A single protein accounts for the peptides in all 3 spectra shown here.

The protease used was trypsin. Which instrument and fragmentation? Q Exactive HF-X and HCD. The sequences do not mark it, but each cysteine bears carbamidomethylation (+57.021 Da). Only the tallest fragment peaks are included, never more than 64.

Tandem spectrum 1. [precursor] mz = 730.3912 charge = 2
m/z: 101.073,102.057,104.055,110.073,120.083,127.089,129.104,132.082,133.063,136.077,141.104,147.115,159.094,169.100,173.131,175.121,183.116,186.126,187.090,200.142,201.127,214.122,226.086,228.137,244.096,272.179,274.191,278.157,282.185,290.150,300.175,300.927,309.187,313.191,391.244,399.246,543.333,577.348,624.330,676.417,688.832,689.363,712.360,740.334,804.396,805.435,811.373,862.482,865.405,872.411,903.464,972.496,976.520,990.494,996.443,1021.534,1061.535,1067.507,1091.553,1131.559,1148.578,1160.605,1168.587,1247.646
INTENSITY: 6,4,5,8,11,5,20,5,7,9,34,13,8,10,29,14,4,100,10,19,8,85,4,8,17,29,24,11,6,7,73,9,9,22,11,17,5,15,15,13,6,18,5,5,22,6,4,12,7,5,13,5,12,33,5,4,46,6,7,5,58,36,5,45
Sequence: LWVASVDTQADVR
Assignment confidence: 99%
Next best: none close
Labelled peaks: 175.121 is y1 | 274.191 is y2 | 689.363 is y6 | 804.396 is y7 | 903.464 is y8 | 990.494 is y9 | 1061.535 is y10 | 1160.605 is y11 | 300.175 is b2 | 399.246 is b3 | 972.496 is y9-18 | 1168.587 is b11-18 | 272.179 is a2 | 101.073 is imm. Q | 159.094 is imm. W
Probable second peptide in the scan: NVVGDNGEVSVLMK/2 at m/z 730.89, with 147.115 is y1 | 214.122 is b2 | 278.157 is y2 | 313.191 is b3 | 391.244 is y3 | 577.348 is y5 | 676.417 is y6 | 862.482 is y8 | 976.520 is y9 | 1091.553 is y10 | 1148.578 is y11 | 1247.646 is y12

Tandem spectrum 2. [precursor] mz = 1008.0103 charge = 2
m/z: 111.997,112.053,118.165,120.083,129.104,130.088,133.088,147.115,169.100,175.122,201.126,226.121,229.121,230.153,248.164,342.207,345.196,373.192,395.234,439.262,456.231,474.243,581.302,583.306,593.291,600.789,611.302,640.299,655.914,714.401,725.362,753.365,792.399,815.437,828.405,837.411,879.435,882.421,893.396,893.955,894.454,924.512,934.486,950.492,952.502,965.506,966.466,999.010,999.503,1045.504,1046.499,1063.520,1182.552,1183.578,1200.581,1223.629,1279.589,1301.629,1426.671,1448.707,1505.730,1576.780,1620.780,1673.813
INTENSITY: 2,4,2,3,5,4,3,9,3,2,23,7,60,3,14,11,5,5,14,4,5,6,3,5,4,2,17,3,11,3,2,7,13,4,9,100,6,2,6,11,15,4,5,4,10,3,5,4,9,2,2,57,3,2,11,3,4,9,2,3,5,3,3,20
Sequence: DLLPAGFTHPSSPNGEFTK
Assignment confidence: 99%
Next best: none close
Labelled peaks: 147.115 is y1 | 248.164 is y2 | 395.234 is y3 | 581.302 is y5 | 792.399 is y7 | 879.435 is y8 | 966.466 is y9 | 1063.520 is y10 | 1200.581 is y11 | 600.789 is y11(2+) | 1301.629 is y12 | 1448.707 is y13 | 1505.730 is y14 | 753.365 is y14(2+) | 1673.813 is y16 | 837.411 is y16(2+) | 893.955 is y17(2+) | 950.492 is y18(2+) | 229.121 is b2 | 342.207 is b3 | 439.262 is b4 | 815.437 is b8 | 952.502 is b9 | 1223.629 is b12 | 1620.780 is b16 | 129.104 is y1-18 | 130.088 is y1-17 | 230.153 is y2-18 | 1045.504 is y10-18 | 1046.499 is y10-17 | 828.405 is y16-18(2+) | 934.486 is b9-18 | 201.126 is a2 | 924.512 is a9 | 999.010 is precursor-18(2+) | 999.503 is precursor-17(2+) | 169.100 is int(PA) | 226.121 is int(PAG) | 373.192 is int(PAGF) | 474.243 is int(PAGFT) | 611.302 is int(PAGFTH) | 120.083 is imm. F | 894.454 is y17(2+)+i

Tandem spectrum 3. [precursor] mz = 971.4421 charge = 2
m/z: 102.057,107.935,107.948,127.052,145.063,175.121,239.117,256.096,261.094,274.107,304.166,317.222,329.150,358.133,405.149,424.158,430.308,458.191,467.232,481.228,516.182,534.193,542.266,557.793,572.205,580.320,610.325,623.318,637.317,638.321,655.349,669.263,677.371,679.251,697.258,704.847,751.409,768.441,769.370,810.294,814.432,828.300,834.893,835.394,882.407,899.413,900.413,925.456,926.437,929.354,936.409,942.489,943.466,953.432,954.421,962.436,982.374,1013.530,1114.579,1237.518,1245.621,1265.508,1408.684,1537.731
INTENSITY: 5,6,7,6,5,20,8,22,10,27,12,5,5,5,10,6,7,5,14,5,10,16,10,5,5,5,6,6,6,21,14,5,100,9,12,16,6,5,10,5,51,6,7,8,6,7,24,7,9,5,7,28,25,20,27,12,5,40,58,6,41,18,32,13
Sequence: GSEMEYMTAQHPLYER
Assignment confidence: 99%
Next best: none close
Labelled peaks: 175.121 is y1 | 304.166 is y2 | 467.232 is y3 | 580.320 is y4 | 677.371 is y5 | 814.432 is y6 | 942.489 is y7 | 1013.530 is y8 | 1114.579 is y9 | 557.793 is y9(2+) | 1245.621 is y10 | 623.318 is y10(2+) | 1408.684 is y11 | 704.847 is y11(2+) | 1537.731 is y12 | 769.370 is y12(2+) | 834.893 is y13(2+) | 899.413 is y14(2+) | 145.063 is b2 | 274.107 is b3 | 405.149 is b4 | 534.193 is b5 | 697.258 is b6 | 828.300 is b7 | 929.354 is b8 | 1265.508 is b11 | 127.052 is b2-18 | 256.096 is b3-18 | 516.182 is b5-18 | 679.251 is b6-18 | 810.294 is b7-18 | 982.374 is b9-18 | 669.263 is a6 | 1237.518 is a11 | 962.436 is precursor-18(2+) | 261.094 is int(EM) | 424.158 is int(MEY) | 102.057 is imm. E | 835.394 is y13(2+)+i

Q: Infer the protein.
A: Isoleucine--tRNA ligase (ileS, A0AAW8R899, Carnobacterium divergens).

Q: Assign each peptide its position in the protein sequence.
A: GSEMEYMTAQHPLYER (288-303), DLLPAGFTHPSSPNGEFTK (500-518), LWVASVDTQADVR (618-630).

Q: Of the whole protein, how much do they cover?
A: covered=48; length=928 residues; coverage=5%